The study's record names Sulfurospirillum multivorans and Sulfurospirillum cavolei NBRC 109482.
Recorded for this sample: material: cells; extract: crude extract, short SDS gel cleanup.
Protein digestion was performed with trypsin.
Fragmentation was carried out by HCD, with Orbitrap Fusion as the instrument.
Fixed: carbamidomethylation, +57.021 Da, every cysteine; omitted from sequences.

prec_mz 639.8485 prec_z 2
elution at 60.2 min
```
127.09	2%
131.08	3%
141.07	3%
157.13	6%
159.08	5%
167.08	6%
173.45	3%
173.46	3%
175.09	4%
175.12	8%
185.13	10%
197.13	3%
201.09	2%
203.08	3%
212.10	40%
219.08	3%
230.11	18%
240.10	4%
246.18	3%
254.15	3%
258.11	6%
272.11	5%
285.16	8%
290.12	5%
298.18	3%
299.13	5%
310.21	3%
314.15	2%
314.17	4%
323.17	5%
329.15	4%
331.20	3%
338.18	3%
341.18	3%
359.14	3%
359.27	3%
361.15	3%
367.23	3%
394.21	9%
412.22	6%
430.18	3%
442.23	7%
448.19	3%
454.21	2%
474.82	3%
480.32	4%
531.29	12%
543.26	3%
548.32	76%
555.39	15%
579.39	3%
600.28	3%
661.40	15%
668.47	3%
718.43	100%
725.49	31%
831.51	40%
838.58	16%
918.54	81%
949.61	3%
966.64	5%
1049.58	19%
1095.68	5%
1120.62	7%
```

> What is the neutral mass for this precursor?
That works out to 1277.682 Da: (m/z − 1.00728) × 2.

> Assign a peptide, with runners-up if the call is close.
ASAMSLGIPLYR
Certainty: confident

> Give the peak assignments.
y1 175.12; y2 338.18; y4 548.32; y5 661.40; y6 718.43; y7 831.51; y8 918.54; y9 1049.58; y10 1120.62; b2 159.08; b3 230.11; b4 361.15; b5 448.19; y4-NH3 531.29; b2-H2O 141.07; b3-H2O 212.10; b5-H2O 430.18; b6-H2O 543.26; b7-H2O 600.28; a2 131.08; int AM-CO 175.09; int AM 203.08; int MS 219.08; int SAM-H2O 272.11; int SAM 290.12